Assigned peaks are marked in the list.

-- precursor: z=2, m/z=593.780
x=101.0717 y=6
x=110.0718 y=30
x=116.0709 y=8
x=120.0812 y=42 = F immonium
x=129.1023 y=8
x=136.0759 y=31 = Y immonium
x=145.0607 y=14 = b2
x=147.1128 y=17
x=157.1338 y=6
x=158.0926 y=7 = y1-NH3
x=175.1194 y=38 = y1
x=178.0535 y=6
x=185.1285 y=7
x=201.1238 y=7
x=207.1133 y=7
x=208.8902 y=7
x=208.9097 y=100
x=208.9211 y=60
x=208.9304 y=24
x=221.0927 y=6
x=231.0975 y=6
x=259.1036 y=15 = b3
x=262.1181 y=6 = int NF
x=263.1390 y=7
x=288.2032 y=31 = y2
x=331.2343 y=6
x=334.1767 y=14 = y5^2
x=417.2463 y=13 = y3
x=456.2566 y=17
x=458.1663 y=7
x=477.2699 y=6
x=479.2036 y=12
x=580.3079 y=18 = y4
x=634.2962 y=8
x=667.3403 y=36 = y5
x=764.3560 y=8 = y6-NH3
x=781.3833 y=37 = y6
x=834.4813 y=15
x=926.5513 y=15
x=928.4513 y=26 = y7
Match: SGNFNSYELR
Match confidence: 0.99
Calculated monoisotopic mass: 1185.5415 Da; Matched intensity: 46%; Backbone bonds with an ion: 8 of 9; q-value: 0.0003; Neutral mass: 1185.545 Da; Order taken from the database: S1-G2

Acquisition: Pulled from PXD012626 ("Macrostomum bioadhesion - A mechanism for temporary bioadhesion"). The sample comes from Macrostomum lignano. The sample: strain: DV1; material: tail tissue; extract: deglycosylated. Digestion: trypsin. Instrument: Q Exactive; fragmentation: HCD.